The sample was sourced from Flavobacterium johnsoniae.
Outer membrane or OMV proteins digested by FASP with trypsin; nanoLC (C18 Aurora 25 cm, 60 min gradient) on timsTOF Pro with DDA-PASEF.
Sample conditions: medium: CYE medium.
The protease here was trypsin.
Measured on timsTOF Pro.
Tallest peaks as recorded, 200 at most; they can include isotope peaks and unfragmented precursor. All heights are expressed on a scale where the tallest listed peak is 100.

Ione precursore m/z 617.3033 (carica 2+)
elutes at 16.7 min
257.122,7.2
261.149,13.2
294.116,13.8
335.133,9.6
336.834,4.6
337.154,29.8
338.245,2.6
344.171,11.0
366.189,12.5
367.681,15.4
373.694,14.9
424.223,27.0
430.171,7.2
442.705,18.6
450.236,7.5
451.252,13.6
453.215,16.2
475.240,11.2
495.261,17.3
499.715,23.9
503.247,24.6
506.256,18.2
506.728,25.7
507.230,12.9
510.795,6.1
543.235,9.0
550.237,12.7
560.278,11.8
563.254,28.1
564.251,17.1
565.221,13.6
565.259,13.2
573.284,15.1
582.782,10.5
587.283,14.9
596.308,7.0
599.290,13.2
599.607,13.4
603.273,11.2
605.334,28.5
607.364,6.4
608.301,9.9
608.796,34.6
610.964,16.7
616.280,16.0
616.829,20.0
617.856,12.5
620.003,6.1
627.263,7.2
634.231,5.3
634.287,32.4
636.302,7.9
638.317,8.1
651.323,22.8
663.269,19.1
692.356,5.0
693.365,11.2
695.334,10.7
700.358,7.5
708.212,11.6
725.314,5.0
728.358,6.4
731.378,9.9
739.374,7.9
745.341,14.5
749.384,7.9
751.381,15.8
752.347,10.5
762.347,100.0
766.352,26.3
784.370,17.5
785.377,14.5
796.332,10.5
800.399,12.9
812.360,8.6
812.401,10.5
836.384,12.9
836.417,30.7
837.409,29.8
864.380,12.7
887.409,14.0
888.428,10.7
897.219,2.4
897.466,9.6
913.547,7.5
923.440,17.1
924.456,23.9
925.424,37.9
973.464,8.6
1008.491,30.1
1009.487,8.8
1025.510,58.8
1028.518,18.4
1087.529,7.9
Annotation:
* 424.223 = y3 +YNK
* 495.261 = y4 +A
* 596.308 = y5 +T
* 784.370 = y7 +GM
* 897.466 = y8 +L
* 1025.510 = y9 +Q
* 638.317 = b6
* 973.464 = b9 +TAY
* 766.352 = y7-H2O
* 1008.491 = y9-NH3
* 573.284 = y10-NH3 2+
* 608.301 = parent-H2O 2+
* 608.796 = parent-NH3 2+
* 785.377 = y7 13C
* 1009.487 = y9-NH3 13C
Potential peptides:
1) AHQLGMTAYNK	confident
PTMs: none
Error: -4.2 ppm
Bonds covered: 7 of 10
From protein: Cobalt-zinc-cadmium resistance protein CzcA (SAMN05444388_1218, A0A1M5VXK3)
Taxon: Flavobacterium johnsoniae
Precursor neutral mass: 1232.592 Da
Residues whose order the peaks leave open: A1-H2, G5-M6, N10-K11
Probable co-eluting peptide: RSFDGAQYSSGSGVSSQK, 3+, precursor 616.62. Ions: y6 605.334, y8 749.384, y9 836.417, b8 925.424